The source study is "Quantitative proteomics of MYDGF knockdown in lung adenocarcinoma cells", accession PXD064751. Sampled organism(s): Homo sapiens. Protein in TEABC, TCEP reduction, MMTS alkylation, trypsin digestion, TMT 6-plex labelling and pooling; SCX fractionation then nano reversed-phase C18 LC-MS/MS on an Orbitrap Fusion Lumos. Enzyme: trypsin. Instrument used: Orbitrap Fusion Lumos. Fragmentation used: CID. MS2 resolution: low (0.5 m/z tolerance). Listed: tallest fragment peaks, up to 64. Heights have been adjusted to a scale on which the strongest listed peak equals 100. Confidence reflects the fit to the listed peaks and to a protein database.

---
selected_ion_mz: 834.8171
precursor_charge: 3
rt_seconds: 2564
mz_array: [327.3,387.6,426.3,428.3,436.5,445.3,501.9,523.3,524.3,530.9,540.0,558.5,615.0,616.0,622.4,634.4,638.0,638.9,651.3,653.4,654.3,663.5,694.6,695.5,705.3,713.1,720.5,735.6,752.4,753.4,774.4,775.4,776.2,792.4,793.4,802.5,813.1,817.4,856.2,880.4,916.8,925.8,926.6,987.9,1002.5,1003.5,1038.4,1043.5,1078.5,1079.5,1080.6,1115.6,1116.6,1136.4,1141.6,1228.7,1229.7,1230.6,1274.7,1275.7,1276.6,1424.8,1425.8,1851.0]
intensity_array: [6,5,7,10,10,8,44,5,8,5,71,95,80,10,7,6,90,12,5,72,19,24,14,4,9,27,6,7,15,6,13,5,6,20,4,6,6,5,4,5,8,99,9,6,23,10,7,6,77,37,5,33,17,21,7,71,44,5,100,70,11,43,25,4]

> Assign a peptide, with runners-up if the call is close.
{"[TMT6plex]-EFQASPLLLPVPTQVPQPVGR": 0.99}

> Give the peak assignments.
428.3 is y4; 653.4 is y6; 327.3 is y6++; 752.4 is y7; 880.4 is y8; 1078.5 is y10; 540.0 is y10++; 1274.7 is y12; 638.0 is y12++; 694.6 is y13++; 856.2 is y16++; 634.4 is b3; 705.3 is b4; 792.4 is b5; 445.3 is b6++; 1002.5 is b7; 501.9 is b7++; 1115.6 is b8; 558.5 is b8++; 1228.7 is b9; 615.0 is b9++; 663.5 is b10++; 1424.8 is b11; 713.1 is b11++; 925.8 is b15++; 1136.4 is b19++; 530.9 is y10-H2O++; 1851.0 is y18-H2O; 774.4 is b5-H2O; 654.3 is y6 13C; 753.4 is y7 13C; 793.4 is b5 13C; 1003.5 is b7 13C; 1079.5 is y10 13C; 1116.6 is b8 13C; 1229.7 is b9 13C; 1275.7 is y12 13C; 1425.8 is b11 13C

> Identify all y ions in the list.
y4, y6, y7, y8, y10, y12, y13 and y16.

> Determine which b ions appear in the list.
b3, b4, b5, b6, b7, b8, b9, b10, b11, b15 and b19.